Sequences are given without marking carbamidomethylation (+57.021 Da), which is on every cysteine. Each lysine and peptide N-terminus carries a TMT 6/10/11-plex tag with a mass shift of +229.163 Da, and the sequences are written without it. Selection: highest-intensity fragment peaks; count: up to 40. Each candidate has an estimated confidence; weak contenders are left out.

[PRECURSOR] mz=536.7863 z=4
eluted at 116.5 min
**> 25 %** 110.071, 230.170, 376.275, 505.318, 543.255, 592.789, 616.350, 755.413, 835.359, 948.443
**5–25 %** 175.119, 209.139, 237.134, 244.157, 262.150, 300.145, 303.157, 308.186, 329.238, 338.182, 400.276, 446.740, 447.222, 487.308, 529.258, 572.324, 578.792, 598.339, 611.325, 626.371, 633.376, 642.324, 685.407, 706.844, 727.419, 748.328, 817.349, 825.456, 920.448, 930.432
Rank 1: GCWDSIHVVEVQEK - 99%
Mods: only the fixed ones | Calculated monoisotopic mass: 2143.1138 Da | Order taken from the database: G1-C2, W3-D4
Peak labels:
imm H	110.07
internal HV-CO	209.14
tag ion	230.17
internal HV	237.13
y(2)-H2O++	244.16
y(3)-H2O++	308.19
internal SIH	338.18
y(1)+	376.28
b(2)+	447.22
y(2)-H2O+	487.31
y(2)+	505.32
b(7)++	543.26
b(8)++	592.79
y(3)-NH3+	616.35
y(3)+	633.38
b(9)++	642.32
b(10)++	706.84
b(4)+	748.33
b(5)-H2O+	817.35
b(5)+	835.36
a(6)+	920.45
b(6)-H2O+	930.43
b(6)+	948.44

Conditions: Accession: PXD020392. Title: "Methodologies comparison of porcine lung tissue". The sample under study is from Sus scrofa domesticus. The sample: material: lung tissue; tmt mix: control and hydrogen sulfide inhalation lung samples; fraction: fraction 4. Protease used: trypsin. Mass spectrometer Orbitrap Fusion Lumos, fragmentation HCD.